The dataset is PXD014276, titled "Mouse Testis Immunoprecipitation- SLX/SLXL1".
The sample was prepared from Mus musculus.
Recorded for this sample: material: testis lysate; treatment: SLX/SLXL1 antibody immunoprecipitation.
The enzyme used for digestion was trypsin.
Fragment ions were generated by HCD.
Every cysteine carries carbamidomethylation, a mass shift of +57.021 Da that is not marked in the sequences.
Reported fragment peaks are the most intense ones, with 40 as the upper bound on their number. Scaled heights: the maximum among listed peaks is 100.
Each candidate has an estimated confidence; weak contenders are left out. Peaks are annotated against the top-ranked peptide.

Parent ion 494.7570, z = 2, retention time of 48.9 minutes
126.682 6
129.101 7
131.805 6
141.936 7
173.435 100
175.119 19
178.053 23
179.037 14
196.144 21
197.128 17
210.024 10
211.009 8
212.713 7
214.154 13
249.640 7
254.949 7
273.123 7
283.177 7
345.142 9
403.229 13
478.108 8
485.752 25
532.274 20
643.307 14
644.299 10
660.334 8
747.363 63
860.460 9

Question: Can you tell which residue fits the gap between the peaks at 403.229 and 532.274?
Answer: Gap of 129.045 observed, consistent with residue mass 129.043 for glutamate (E).

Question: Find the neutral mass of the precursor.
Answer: The m/z less the proton mass (1.00728), all multiplied by 2, is 987.499 Da.

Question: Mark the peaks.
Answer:
* 175.119 = y(1)
* 403.229 = y(3)
* 532.274 = y(4)
* 660.334 = y(5)
* 747.363 = y(6)
* 860.460 = y(7)
* 273.123 = y(2)-NH3
* 643.307 = y(5)-NH3
* 214.154 = a(2)
* 485.752 = prec-H2O++
* 345.142 = internal-SQE

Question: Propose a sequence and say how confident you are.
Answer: QLSQELDR - 99%

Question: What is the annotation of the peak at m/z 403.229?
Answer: You are looking at y(3) at m/z 403.229, which corresponds to the last 3 residues (LDR), charge 1+.

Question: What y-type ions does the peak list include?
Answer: y1, y3, y4, y5, y6 and y7.

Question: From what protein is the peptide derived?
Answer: Progesterone immunomodulatory binding factor 1 (Pibf1, E9Q6K3), residues 607 to 614.

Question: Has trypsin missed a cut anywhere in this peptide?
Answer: None.